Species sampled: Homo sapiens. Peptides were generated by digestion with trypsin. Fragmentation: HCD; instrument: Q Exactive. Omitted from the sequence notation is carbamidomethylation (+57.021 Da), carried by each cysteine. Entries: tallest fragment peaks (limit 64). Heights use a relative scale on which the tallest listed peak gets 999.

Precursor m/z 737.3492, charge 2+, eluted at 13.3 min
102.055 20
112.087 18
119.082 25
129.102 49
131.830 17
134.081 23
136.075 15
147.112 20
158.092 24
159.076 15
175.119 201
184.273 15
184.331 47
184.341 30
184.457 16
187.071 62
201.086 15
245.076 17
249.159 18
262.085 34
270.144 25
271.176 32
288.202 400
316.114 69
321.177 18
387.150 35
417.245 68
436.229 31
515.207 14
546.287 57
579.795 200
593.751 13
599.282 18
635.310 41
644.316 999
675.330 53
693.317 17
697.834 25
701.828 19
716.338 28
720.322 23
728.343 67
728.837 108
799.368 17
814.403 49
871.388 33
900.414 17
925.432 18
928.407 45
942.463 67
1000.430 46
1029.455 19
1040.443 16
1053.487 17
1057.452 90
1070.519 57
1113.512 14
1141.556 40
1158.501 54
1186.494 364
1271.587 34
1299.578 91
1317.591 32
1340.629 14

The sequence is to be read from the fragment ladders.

A precursor at m/z 737.3492 with charge 2+ means a neutral mass of 1472.684 Da.

y-ion ladder, read starting at the C-terminus, from H2O plus a proton (19.018):
y1 175.119: +156.101 = R
y2 288.202: +113.083 = L/I
y3 417.245: +129.043 = E
y4 546.287: +129.042 = E
y5 675.330: +129.043 = E
Step from the final y ion to the whole peptide (MH+): 798.36 = an unassigned stretch

b ladder from the N-terminus, baseline proton = 1.007:
b? 187.071: +186.064 = possibly W, or A + D, or E + G
b? 316.114: +129.043 = E
b? 387.150: +71.036 = A
b? 515.207: +128.057 = Q
b? 799.368: +284.161 = possibly Q + R
b? 928.407: +129.039 = E
b? 1057.452: +129.045 = E
b? 1186.494: +129.042 = E
b? 1299.578: +113.084 = L/I
What remains between the final b ion and the whole peptide (MH+, less water)? 156.10 = R

What the steps support is <gap 186.064>EAQ<gap 284.161>EEELR; they leave the rest open. L is written for L/I.

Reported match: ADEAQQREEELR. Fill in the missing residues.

186.064 = AD (calculated 186.064)
284.161 = QR (calculated 284.160)
Calculated mass 1472.686 Da; observed 1472.684 Da.

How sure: secure
Fragment assignments: y1 +R 175.119, y2 +L 288.202, y3 +E 417.245, y4 +E 546.287, y5 +E 675.330, y9++ 579.795, y10++ +E 644.316, y11++ +D 701.828, b2 +AD 187.071, b3 +E 316.114, b4 +A 387.150, b5 +Q 515.207, b7 +QR 799.368, b8 +E 928.407, b9 +E 1057.452, b10 +E 1186.494, b10++ 593.751, b11 +L 1299.578, y1-NH3 158.092, y2-NH3 271.176, y6-NH3 814.403, y7-NH3 942.463, y8-NH3 1070.519, y9-NH3 1141.556, y10-H2O++ 635.310, y11-NH3++ 693.317, a2 159.076, a8 900.414, a9 1029.455, a10 1158.501, a11 1271.587, precursor-H2O++ 728.343, precursor-NH3++ 728.837, int EA 201.086, int DE 245.076, E immonium 102.055, R-NH3 immonium 112.087